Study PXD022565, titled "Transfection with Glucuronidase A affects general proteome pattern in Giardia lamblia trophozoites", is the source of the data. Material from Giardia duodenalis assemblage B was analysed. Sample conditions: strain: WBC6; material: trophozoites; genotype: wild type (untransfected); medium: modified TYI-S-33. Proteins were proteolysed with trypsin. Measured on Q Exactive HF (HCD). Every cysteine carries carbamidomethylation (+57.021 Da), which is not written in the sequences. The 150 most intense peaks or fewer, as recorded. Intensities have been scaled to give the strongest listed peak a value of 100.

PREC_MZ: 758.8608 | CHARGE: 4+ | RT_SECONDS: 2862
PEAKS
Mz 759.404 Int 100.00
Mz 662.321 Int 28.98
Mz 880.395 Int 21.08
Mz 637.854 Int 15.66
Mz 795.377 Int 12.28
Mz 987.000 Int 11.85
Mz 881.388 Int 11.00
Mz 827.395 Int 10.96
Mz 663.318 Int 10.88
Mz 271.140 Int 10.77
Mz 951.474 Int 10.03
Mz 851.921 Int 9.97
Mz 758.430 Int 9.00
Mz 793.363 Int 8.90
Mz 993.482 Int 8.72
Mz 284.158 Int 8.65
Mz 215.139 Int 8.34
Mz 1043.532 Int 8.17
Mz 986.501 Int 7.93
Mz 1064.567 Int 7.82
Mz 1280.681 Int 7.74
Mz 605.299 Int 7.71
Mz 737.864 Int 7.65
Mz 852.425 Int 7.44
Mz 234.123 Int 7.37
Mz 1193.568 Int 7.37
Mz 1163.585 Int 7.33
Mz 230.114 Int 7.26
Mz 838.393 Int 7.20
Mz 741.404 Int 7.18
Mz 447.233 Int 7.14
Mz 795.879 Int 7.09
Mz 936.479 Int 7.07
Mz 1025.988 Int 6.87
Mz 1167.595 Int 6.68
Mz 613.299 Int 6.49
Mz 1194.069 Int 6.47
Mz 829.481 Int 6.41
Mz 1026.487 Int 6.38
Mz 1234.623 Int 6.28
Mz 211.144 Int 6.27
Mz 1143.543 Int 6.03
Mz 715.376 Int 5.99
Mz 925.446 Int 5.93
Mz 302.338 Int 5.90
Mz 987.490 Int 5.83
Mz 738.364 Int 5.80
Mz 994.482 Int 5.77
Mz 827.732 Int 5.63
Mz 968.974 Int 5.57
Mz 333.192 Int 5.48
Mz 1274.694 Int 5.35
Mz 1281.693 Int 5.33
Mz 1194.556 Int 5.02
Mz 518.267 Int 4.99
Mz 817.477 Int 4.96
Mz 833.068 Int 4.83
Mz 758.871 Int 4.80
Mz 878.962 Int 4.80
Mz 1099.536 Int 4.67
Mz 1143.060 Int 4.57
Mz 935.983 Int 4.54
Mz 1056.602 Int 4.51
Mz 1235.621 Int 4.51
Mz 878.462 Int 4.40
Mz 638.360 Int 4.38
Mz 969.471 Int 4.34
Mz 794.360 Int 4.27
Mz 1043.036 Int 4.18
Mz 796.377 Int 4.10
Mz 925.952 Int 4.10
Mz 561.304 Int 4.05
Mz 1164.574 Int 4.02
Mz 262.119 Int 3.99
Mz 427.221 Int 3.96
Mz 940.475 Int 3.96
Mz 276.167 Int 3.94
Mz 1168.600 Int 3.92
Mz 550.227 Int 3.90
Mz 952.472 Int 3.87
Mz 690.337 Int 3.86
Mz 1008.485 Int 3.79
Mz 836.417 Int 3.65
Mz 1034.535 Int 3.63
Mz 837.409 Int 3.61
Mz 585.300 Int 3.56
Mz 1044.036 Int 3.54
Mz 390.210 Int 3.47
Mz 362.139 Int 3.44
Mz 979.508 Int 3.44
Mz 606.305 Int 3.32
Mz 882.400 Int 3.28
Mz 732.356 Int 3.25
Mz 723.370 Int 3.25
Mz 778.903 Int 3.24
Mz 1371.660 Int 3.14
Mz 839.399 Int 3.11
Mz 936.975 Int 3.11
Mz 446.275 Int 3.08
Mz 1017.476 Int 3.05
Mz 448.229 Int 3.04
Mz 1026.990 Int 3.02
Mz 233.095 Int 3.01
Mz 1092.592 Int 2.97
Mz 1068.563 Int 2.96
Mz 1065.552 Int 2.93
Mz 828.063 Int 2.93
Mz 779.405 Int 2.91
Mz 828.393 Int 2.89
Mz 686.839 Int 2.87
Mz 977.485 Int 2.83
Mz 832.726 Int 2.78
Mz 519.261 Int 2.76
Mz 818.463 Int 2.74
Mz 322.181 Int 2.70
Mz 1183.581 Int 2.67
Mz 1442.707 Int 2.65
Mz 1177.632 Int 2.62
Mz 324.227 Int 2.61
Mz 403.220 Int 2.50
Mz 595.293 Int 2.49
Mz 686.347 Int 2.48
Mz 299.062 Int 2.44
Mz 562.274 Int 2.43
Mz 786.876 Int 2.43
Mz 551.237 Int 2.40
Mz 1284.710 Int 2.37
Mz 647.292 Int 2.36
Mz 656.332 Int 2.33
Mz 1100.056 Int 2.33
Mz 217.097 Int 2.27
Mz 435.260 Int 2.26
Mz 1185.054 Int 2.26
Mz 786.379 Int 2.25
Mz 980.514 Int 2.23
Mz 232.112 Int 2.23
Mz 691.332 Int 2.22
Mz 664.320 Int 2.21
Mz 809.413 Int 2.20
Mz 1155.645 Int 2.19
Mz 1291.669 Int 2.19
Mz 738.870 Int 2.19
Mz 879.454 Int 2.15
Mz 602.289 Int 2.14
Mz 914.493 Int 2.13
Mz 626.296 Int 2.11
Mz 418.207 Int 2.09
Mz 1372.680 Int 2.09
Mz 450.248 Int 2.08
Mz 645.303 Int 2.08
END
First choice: GVNFTQTSFNSFIDYQDKLHQNLCR [0.99]
Modified residues: only the fixed ones | Elemental formula: C133H198N38O42S | Theoretical neutral mass: 3031.4247 Da | Mass error: -3.5 ppm | Bonds covered: 20 of 24 | Stretches of unproven order: G1-N3, L23-R25
Assigned peaks:
b3	271.140
b4	418.207
y3	448.229
b5	519.261
y4	562.274
y10++	656.332
y5	690.337
y22++++	691.332
y11++	737.864
y11++ iso1	738.364
y11++ iso2	738.870
y12-H2O++	786.379
y12-NH3++	786.876
y12++	795.377
y12++ iso1	795.879
y12++ iso2	796.377
y6	827.395
y6 iso1	828.393
y13++	851.921
y13++ iso1	852.425
y14++	925.446
y14++ iso1	925.952
y7	940.475
y15++	968.974
y15++ iso1	969.471
y16-NH3++	1017.476
y16++	1025.988
y16++ iso1	1026.487
y16++ iso2	1026.990
y8	1068.563
y17++	1099.536
y18++	1143.060
y9	1183.581
y19++	1193.568
y19++ iso1	1194.069
Likely co-fragmented peptide: STLTDSLIAHAGIISMGSAGNTR, 3+, precursor 758.39. Ions: y2 276.167, y3 390.210, b4 403.220, y4 447.233, y5 518.267, y6 605.299, y7 662.321, y8 793.363, y9 880.395, y10 993.482, y12 1163.585, b12 1167.595, y13 1234.623, b13 1280.681, y15 1442.707